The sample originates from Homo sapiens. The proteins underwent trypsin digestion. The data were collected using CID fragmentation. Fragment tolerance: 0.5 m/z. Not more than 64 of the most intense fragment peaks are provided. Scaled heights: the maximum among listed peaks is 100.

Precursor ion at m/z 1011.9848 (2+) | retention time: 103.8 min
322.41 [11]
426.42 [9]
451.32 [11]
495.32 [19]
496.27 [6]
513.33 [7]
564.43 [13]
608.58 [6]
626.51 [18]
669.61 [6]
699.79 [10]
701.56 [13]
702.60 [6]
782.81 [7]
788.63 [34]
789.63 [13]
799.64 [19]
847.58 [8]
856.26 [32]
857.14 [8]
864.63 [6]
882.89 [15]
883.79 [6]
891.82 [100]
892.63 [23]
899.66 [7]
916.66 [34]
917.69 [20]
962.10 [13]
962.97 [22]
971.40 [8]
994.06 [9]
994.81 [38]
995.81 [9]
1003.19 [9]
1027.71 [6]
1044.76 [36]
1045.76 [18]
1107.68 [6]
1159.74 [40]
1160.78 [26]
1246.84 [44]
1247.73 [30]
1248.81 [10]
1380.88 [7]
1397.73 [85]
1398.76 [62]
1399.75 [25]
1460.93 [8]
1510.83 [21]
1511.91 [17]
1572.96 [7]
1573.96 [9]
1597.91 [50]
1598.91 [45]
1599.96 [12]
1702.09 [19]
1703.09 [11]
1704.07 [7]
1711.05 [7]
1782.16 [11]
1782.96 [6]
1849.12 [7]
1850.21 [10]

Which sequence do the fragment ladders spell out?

The uncharged mass of the precursor at m/z 1011.9848 (2+) is 2021.955 Da.

Series: y; read from: C-terminus; start: water plus a proton (19.018):
y2 322.41: +303.39 = a gap (could be F + R, or M(+15.99) + R, in either order)
y3 451.32: +128.91 = E
y4 564.43: +113.11 = L/I
y5 701.56: +137.13 = H
y6 788.63: +87.07 = S
y7 916.66: +128.03 = K/Q
y8 1044.76: +128.10 = K/Q
y9 1159.74: +114.98 = D
y10 1246.84: +87.10 = S
y 1397.73: +150.89 = an unassigned stretch
y 1510.83: +113.10 = L/I
y 1597.91: +87.08 = S
y 1711.05: +113.14 = L/I
y 1782.16: +71.11 = A
Subtracting the last y ion from MH+: 240.80 = a gap (could be K/Q + L/I, in either order)

Starting from a proton (1.007), the b series reads from the N-terminus:
b 426.42: +425.41 = an unassigned stretch
b 626.51: +200.09 = a gap (could be A + E, or L/I + S, or T + V, in either order)
b 864.63: +238.12 = a gap (could be H + T, in either order)
b 1107.68: +243.05 = a gap (could be D + K/Q, or E + N, or G + W, or R + S, in either order)
b 1572.96: +465.28 = an unassigned stretch
b 1702.09: +129.13 = E
b 1849.12: +147.03 = F
From the last b ion to the whole peptide (MH+, less water): 155.83 = R

The steps fix <240.80>ALSL<150.89>SD(K/Q)(K/Q)SHLEFR, where a mass stands for residues that they leave open. Each L may be isoleucine.

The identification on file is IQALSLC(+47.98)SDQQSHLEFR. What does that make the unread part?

240.80 = IQ (calculated 241.143)
150.89 = C(+47.98) (calculated 150.994)
Whole peptide: calculated 2021.948 Da, measured 2021.955.

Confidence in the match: 90%
Fragment assignments:
y2: 322.41
b4: 426.42
y3: 451.32
y4: 564.43
b6-H2O: 608.58
b6: 626.51
y11^2: 699.79
y5: 701.56
y5 iso1: 702.60
y6: 788.63
y6 iso1: 789.63
y13^2: 799.64
b8-NH3: 847.58
y14^2: 856.26
b8: 864.63
y15^2: 891.82
y7-NH3: 899.66
y7: 916.66
y7 iso1: 917.69
prec-H2O^2: 1003.19
y8-NH3: 1027.71
y8: 1044.76
y8 iso1: 1045.76
b10: 1107.68
y9: 1159.74
y9 iso1: 1160.78
y10: 1246.84
y10 iso1: 1247.73
y11-NH3: 1380.88
y11: 1397.73
y11 iso1: 1398.76
y12: 1510.83
y12 iso1: 1511.91
b14: 1572.96
y13: 1597.91
y13 iso1: 1598.91
b15: 1702.09
b15 iso1: 1703.09
y14: 1711.05
y15: 1782.16
y15 iso1: 1782.96
b16: 1849.12